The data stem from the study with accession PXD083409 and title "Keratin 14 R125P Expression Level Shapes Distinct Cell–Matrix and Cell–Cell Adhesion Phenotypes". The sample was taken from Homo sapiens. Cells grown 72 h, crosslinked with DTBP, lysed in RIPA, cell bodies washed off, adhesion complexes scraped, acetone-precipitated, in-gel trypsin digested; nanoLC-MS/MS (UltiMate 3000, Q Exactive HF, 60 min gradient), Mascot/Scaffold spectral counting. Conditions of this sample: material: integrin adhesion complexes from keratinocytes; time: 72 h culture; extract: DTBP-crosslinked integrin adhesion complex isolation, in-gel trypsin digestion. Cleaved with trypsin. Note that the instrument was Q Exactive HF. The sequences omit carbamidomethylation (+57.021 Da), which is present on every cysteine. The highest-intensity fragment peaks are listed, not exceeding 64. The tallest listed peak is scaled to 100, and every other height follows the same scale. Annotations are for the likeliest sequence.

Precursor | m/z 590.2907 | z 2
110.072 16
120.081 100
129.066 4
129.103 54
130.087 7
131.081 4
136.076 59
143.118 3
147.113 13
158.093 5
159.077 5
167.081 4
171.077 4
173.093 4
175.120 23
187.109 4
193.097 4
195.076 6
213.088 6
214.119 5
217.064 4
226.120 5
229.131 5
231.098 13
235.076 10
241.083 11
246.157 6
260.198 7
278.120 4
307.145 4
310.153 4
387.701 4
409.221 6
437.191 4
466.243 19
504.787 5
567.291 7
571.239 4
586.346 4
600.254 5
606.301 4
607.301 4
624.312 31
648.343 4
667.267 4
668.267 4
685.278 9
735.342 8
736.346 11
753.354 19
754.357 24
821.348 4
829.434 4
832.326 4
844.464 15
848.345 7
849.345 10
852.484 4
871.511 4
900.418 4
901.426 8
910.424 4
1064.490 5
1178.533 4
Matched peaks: 147.113: y1 +K, 307.145: y2 +C, 648.343: y5 +EVL, 844.464: y7 +PV, 235.076: b2 +M(ox)S, 129.103: y1-H2O, 130.087: y1-NH3, 171.077: b2-CH4SO, 217.064: b2-H2O
Peptide matches:
* M(ox)STPVEVLCK [90%]
Share of listed intensity explained: 17%
Neutral mass: 1178.567 Da